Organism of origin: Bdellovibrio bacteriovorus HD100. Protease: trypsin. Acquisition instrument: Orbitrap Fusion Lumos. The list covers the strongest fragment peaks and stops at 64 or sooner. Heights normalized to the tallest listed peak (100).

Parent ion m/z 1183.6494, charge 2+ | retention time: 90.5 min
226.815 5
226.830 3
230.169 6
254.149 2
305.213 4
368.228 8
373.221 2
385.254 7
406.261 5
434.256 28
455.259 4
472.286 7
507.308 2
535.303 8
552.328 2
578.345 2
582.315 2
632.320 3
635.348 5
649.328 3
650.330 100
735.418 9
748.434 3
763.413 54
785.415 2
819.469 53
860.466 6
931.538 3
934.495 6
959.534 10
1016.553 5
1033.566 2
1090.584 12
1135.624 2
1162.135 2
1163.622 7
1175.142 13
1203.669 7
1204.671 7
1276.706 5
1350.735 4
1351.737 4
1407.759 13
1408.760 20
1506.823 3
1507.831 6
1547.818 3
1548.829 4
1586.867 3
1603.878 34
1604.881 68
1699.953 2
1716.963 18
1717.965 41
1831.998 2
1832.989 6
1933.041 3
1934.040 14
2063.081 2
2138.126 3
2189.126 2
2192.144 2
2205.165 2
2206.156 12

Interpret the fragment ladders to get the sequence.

The precursor m/z of 1183.6494 at charge 2+ translates to a neutral mass of 2365.284 Da.

y ions, from the C-terminus, starting at water plus a proton (19.018):
y? 385.254: +366.236 = a gap, left open
y? 472.286: +87.032 = S
y? 635.348: +163.062 = Y
y? 748.434: +113.086 = L/I
y? 819.469: +71.035 = A
y? 934.495: +115.026 = D
y? 1033.566: +99.071 = V
y? 1090.584: +57.018 = G
y? 1203.669: +113.085 = L/I
y? 1350.735: +147.066 = F
y? 1407.759: +57.024 = G
y? 1506.823: +99.064 = V
y? 1603.878: +97.055 = P
y? 1716.963: +113.085 = L/I
y? 1831.998: +115.035 = D
y? 1933.041: +101.043 = T
Beyond the last y ion, up to the whole peptide (MH+): 433.25 = E with the terminal +304.21

The b-ion series, read from the N-terminus, with a start of 1.007 (one proton):
b1 434.256: +433.249 = E with the terminal +304.21
b2 535.303: +101.047 = T
b3 650.330: +115.027 = D
b4 763.413: +113.083 = L/I
b5 860.466: +97.053 = P
b6 959.534: +99.068 = V
b7 1016.553: +57.019 = G
b8 1163.622: +147.069 = F
b9 1276.706: +113.084 = L/I
b? 1547.818: +271.112 = a gap (could be D + R, in either order)

That gives [TMTpro]-ETDLPVGFLGVDALYS[366.236]; these steps do not settle the rest. Leu and Ile weigh the same, so both are written L.

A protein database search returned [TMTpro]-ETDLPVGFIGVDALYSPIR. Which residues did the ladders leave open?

The gap of 366.236 is PIR, calculated 366.238.
Calculated mass 2365.285 Da; observed 2365.284 Da.

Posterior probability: 99%
Matched peaks: 254.149 -> int(PVG) | 305.213 -> cleaved tag | 368.228 -> y3-NH3 | 385.254 -> y3 | 406.261 -> a1 | 434.256 -> b1 | 455.259 -> y4-NH3 | 472.286 -> y4 | 507.308 -> a2 | 535.303 -> b2 | 632.320 -> b3-H2O | 635.348 -> y5 | 650.330 -> b3 | 735.418 -> a4 | 748.434 -> y6 | 763.413 -> b4 | 819.469 -> y7 | 860.466 -> b5 | 931.538 -> a6 | 934.495 -> y8 | 959.534 -> b6 | 1016.553 -> b7 | 1033.566 -> y9 | 1090.584 -> y10 | 1135.624 -> a8 | 1163.622 -> b8 | 1175.142 -> precursor-NH3++ | 1203.669 -> y11 | 1204.671 -> y11 isotope | 1276.706 -> b9 | 1350.735 -> y12 | 1351.737 -> y12 isotope | 1407.759 -> y13 | 1408.760 -> y13 isotope | 1506.823 -> y14 | 1507.831 -> y14 isotope | 1547.818 -> b12 | 1548.829 -> b12 isotope | 1603.878 -> y15 | 1716.963 -> y16 | 1831.998 -> y17 | 1933.041 -> y18